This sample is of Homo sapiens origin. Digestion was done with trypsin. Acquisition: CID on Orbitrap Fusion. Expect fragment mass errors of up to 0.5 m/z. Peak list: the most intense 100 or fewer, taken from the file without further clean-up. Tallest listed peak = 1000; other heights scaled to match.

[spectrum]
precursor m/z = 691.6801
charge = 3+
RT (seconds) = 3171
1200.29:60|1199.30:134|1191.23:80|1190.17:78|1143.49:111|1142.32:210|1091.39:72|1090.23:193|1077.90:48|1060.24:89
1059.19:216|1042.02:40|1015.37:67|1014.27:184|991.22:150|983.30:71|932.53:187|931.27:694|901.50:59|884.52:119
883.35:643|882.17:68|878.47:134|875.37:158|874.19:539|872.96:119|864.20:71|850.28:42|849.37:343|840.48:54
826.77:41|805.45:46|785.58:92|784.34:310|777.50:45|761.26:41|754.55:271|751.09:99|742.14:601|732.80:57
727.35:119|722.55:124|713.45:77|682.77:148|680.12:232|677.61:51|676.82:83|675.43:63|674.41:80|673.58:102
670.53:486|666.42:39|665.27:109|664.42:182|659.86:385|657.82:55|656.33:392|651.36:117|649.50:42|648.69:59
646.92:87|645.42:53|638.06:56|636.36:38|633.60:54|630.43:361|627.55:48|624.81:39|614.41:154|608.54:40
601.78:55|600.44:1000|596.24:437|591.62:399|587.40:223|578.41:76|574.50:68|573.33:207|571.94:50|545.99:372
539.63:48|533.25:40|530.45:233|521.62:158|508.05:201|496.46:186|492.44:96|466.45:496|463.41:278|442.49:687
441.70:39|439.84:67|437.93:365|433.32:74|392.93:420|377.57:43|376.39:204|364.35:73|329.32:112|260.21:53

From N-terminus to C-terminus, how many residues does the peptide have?
A total of 19 residues.

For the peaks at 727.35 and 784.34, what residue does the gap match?
Gap 56.99: glycine (G), residue mass 57.02.

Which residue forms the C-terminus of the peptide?
Arginine (R)

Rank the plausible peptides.
[TMT6plex]-AGGAQLGVMQGPM[Oxidation]GPM[Oxidation]GPR
Probability correct: 0.99

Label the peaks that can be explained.
y5 at 573.33, y6 +G at 630.43, y8 +PM[Oxidation] at 874.19, y9 +G at 931.27, y9^2+ at 466.45, y10 +Q at 1059.19, y10^2+ at 530.45, y12^2+ +VM at 645.42, y13^2+ +G at 673.58, b6 at 727.35, b7 +G at 784.34, b8 +V at 883.35, b9 +M at 1014.27, b9^2+ at 508.05, b10 +Q at 1142.32, b11 +G at 1199.30, b11^2+ at 600.44, b12^2+ +P at 648.69, b13^2+ +M[Oxidation] at 722.55, b14^2+ +G at 751.09, b16^2+ +PM[Oxidation] at 872.96, b17^2+ +G at 901.50, y11^2+ or b5-H2O at 596.24, y5 iso1 at 574.50, y8 iso1 at 875.37, b8 iso1 at 884.52, b9 iso1 at 1015.37, y10 iso1 at 1060.24, b10 iso1 at 1143.49, b11 iso1 at 1200.29